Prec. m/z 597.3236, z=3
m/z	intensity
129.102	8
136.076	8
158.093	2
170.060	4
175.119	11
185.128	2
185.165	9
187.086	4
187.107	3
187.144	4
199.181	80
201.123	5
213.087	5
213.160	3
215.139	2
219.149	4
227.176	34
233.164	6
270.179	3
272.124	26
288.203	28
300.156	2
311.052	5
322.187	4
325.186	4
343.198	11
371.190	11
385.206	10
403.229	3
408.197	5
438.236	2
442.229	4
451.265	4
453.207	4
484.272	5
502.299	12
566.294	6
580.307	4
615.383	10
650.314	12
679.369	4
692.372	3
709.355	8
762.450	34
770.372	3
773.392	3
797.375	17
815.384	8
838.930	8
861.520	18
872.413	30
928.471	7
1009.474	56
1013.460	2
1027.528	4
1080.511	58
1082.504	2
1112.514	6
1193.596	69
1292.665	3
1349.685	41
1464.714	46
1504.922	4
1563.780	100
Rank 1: IIVDGVIAHYEELYR (98%)
Elemental formula: C83H128N20O24
Mass error: +4.4 ppm
Matched intensity: 70%
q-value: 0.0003
Precursor neutral mass: 1788.949 Da
Residues whose order the peaks leave open: L13-Y14
Peak identities:
129.102	8	none
136.076	8	Imm-Y
158.093	2	y1-NH3
170.060	4	none
175.119	11	y1
185.128	2	internal-IA
185.165	9	internal-IV-CO
187.086	4	none
187.107	3	none
187.144	4	none
199.181	80	a2
201.123	5	none
213.087	5	none
213.160	3	internal-IV
215.139	2	none
219.149	4	none
227.176	34	b2
233.164	6	none
270.179	3	internal-GVI
272.124	26	internal-VDG
288.203	28	none
300.156	2	none
311.052	5	none
322.187	4	internal-IAH
325.186	4	none
343.198	11	none
371.190	11	internal-VDGV
385.206	10	internal-IVDG
403.229	3	none
408.197	5	none
438.236	2	none
442.229	4	none
451.265	4	y3
453.207	4	none
484.272	5	none
502.299	12	none
566.294	6	none
580.307	4	y4
615.383	10	none
650.314	12	none
679.369	4	none
692.372	3	none
709.355	8	y5
762.450	34	none
770.372	3	none
773.392	3	y13-H2O^2+
797.375	17	none
815.384	8	none
838.930	8	y14^2+
861.520	18	none
872.413	30	y6
928.471	7	none
1009.474	56	y7
1013.460	2	none
1027.528	4	none
1080.511	58	y8
1082.504	2	none
1112.514	6	none
1193.596	69	y9
1292.665	3	y10
1349.685	41	y11
1464.714	46	y12
1504.922	4	none
1563.780	100	y13

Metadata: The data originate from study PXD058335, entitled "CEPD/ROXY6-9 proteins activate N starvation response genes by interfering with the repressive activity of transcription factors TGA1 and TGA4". Origin (species): Arabidopsis thaliana. Experimental condition: strain: Col-0; material: root; treatment: biotin 150 µM, 1 h; extract: streptavidin pull-down of biotinylated proteins. Cleaved with trypsin. The experiment used Q Exactive HF as its mass spectrometer. The peak lists were processed by MaxQuant, which moves fragments of known charge to their 1+ m/z.